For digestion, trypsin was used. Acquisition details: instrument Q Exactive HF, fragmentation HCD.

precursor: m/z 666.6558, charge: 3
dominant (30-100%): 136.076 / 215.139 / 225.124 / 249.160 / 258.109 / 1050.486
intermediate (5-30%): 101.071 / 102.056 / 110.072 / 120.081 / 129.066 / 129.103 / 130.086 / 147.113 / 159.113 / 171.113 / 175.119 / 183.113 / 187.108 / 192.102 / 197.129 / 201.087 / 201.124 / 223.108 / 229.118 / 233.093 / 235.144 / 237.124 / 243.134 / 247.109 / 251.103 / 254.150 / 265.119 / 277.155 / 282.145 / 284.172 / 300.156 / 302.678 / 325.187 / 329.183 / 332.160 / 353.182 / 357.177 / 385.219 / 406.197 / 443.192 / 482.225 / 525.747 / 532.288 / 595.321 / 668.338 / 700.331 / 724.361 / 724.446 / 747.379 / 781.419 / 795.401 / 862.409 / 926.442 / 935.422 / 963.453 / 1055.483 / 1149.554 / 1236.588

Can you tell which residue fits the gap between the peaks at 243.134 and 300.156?
The interval measures 57.022 and matches glycine (G), residue mass 57.021.

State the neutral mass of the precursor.
It is 1996.946 Da, since (m/z − 1.00728) × 3 gives that value.

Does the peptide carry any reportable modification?
None.

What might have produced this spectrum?
1. ELGAEVYSVSTDSQFTHK [almost certain]

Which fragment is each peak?
101.071: imm. Q
102.056: a1
110.072: imm. H
120.081: imm. F
129.066: int. GA
129.103: y1-18
130.086: y1-17
136.076: imm. Y
147.113: y1
159.113: int. SV-28
171.113: int. LG
187.108: int. SV
201.087: int. AE
201.124: int. EV-28
215.139: a2
223.108: int. YS-28
225.124: b2-18
229.118: int. EV
233.093: int. YS-18
243.134: b2
251.103: int. YS
258.109: int. GAE
282.145: b3-18
284.172: y2
300.156: b3
353.182: b4-18
357.177: int. GAEV
385.219: y3
482.225: y8^2+
525.747: y9^2+
532.288: y4
700.331: y12^2+
747.379: y6
862.409: y7
963.453: y8
1050.486: y9
1149.554: y10
1236.588: y11

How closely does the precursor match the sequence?
Compared with the calculated m/z (666.6532), the error amounts to +3.9 ppm.

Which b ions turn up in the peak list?
b2 and b3.